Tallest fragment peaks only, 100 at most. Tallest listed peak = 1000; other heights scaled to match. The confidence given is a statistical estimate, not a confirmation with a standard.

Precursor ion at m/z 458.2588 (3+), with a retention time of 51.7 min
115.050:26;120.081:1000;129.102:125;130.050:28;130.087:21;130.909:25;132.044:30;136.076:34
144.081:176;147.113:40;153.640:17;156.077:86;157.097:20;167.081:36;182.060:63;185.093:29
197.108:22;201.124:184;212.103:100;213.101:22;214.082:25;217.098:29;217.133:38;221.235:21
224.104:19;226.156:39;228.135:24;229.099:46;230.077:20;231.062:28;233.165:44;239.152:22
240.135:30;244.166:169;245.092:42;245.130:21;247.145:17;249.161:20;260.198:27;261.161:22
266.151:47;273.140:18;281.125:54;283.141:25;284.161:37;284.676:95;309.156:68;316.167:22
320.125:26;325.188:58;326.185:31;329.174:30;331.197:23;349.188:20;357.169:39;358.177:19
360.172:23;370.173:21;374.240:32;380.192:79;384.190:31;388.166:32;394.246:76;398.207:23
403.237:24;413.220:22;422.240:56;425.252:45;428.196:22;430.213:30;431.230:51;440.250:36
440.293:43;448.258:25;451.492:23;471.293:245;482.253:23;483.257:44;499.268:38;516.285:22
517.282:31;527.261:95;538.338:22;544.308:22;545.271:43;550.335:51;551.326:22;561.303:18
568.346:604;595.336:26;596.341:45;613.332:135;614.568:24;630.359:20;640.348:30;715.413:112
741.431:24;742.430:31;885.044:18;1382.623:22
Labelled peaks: 147.113 (y1 +K) | 260.198 (y2 +I) | 374.240 (y3 +N) | 471.293 (y4 +P) | 568.346 (y5 +P) | 284.676 (y5^2) | 715.413 (y6 +F) | 115.050 (b2 +GG) | 212.103 (b3 +P) | 398.207 (b5 +SV) | 545.271 (b6 +F) | 129.102 (y1-H2O) | 130.087 (y1-NH3) | 281.125 (b4-H2O) | 380.192 (b5-H2O) | 527.261 (b6-H2O) | 640.348 (b7-H2O) | 157.097 (internal-PS-CO) | 167.081 (internal-PS-H2O) | 185.093 (internal-PS) | 217.133 (internal-FP-CO) | 228.135 (internal-NI) | 233.165 (internal-FI-CO) | 245.130 (internal-FP) | 247.145 (internal-VF) | 261.161 (internal-FI) | 266.151 (internal-PSV-H2O) | 284.161 (internal-PSV) | 309.156 (internal-PPN) | 325.188 (internal-PNI) | 422.240 (internal-PPNI) | 431.230 (internal-PSVF) | 120.081 (imm(F))
Hits:
  GGPSVFIFPPNIK (0.99)
Chemical formula: C67H101N15O16
Theoretical neutral mass: 1371.7551 Da
Precursor error: -0.4 ppm
Share of listed intensity explained: 57%
Cleavages seen: 10 of 12
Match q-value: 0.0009
Measured neutral mass: 1371.755 Da
Termini: one end was not made by the enzyme
Order taken from the database: S4-V5

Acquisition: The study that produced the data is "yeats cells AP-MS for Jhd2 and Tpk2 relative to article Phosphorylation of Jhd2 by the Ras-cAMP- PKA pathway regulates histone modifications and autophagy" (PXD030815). Sample: Saccharomyces cerevisiae. The study asks how glucose availability, via the Ras-cAMP-PKA pathway, regulates histone H3K4 trimethylation through phosphorylation of the demethylase Jhd2 by the PKA subunit Tpk2. Affinity purification-mass spectrometry of tagged Jhd2 and Tpk2 from yeast was used to find interacting proteins and to map Jhd2 phosphorylation sites (S321, S340). Sample details: material: affinity-purified protein complexes from cell lysate; medium: YPD rich medium; time: grown to OD600 1.0; extract: anti-FLAG or IgG bead affinity purification, on-bead trypsin digest. For digestion, trypsin was used. Precursors were fragmented using HCD; instrument: Q Exactive HF.